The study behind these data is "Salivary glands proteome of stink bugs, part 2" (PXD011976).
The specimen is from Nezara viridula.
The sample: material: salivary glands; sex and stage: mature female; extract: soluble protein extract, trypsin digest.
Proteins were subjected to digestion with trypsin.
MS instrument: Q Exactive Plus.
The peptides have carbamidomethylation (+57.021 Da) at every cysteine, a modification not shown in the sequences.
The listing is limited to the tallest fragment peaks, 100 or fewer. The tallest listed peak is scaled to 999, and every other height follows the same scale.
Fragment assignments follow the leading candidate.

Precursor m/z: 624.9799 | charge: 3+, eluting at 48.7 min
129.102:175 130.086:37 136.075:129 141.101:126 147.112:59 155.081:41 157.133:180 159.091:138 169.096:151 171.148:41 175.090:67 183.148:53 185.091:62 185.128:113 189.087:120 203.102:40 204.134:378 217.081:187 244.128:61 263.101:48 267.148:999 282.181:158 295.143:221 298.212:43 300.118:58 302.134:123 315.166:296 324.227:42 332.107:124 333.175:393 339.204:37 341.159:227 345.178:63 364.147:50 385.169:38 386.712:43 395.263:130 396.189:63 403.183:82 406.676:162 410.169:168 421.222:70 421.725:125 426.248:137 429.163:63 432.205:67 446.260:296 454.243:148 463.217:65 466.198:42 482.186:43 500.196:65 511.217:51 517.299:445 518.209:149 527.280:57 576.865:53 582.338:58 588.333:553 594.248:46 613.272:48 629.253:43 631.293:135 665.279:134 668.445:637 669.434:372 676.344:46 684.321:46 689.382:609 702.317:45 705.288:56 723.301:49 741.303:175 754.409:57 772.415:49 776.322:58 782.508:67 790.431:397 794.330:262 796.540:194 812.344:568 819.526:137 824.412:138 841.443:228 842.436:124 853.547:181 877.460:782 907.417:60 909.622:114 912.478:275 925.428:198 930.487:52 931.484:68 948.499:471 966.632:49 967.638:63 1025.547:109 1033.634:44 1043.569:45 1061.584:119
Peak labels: 129.102 (y1-H2O); 130.086 (y1-NH3); 147.112 (y1); 157.133 (int(AL-CO)); 185.091 (int(TT-H2O)); 185.128 (int(AL)); 189.087 (int(ST)); 203.102 (int(TT)); 204.134 (y2); 217.081 (int(DT)); 244.128 (int(TAA)); 263.101 (int(FD)); 267.148 (a2); 295.143 (b2); 302.134 (int(TEA)); 315.166 (y3-H2O); 333.175 (y3); 345.178 (int(TTAA)); 364.147 (int(FDT)); 386.712 (y8-H2O^2+); 403.183 (int(TTEA)); 410.169 (b3); 446.260 (y4); 511.217 (b4); 517.299 (y5); 588.333 (y6); 594.248 (b5-H2O); 689.382 (y7); 723.301 (b6-H2O); 741.303 (b6); 772.415 (y8-H2O); 790.431 (y8); 794.330 (b7-H2O); 812.344 (b7); 877.460 (y9); 907.417 (b8-H2O); 925.428 (b8); 930.487 (y10-H2O); 948.499 (y10); 1043.569 (y11-H2O); 1061.584 (y11)
Sequence: FFDTTEALASTTAAIEGK, 99%
Modified residues: none; Monoisotopic mass: 1871.9153 Da; Matched intensity: 59%; Bond coverage: 15 of 17; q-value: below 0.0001; Protein: Nop domain-containing protein (NEZAVI_LOCUS2261, A0A9P0GYT1)